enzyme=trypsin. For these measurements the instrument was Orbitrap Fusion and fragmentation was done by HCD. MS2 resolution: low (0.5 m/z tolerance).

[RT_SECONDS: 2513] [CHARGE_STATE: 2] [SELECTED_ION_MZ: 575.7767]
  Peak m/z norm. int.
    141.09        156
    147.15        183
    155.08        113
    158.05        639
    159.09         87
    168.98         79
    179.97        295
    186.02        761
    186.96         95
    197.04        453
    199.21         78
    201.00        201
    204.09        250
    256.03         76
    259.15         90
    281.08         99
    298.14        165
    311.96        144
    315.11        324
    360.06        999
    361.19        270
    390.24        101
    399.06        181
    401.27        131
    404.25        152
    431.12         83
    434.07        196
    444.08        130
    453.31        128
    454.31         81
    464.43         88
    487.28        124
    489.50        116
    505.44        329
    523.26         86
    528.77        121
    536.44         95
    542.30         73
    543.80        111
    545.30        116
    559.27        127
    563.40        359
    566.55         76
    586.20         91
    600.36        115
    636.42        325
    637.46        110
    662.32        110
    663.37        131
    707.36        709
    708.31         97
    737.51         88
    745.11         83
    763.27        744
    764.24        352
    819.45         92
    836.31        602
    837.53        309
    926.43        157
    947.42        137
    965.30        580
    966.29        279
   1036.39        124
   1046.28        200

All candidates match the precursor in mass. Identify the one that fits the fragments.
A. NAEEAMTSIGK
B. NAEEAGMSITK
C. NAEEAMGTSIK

It is A, NAEEAMTSIGK. b and y ions matched in the spectrum: 13 for A, 10 for B and 10 for C.

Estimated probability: 99%
Matched peaks: 147.15 y1, 204.09 y2, 404.25 y4, 505.44 y5, 636.42 y6, 707.36 y7, 836.31 y8, 965.30 y9, 1036.39 y10, 186.02 b2, 315.11 b3, 444.08 b4, 947.42 b9, 819.45 y8-NH3, 168.98 b2-NH3, 298.14 b3-NH3, 158.05 a2, 487.28 y5-H2O or a5, 566.55 precursor-H2O++, 637.46 y6 13C, 708.31 y7 13C, 966.29 y9 13C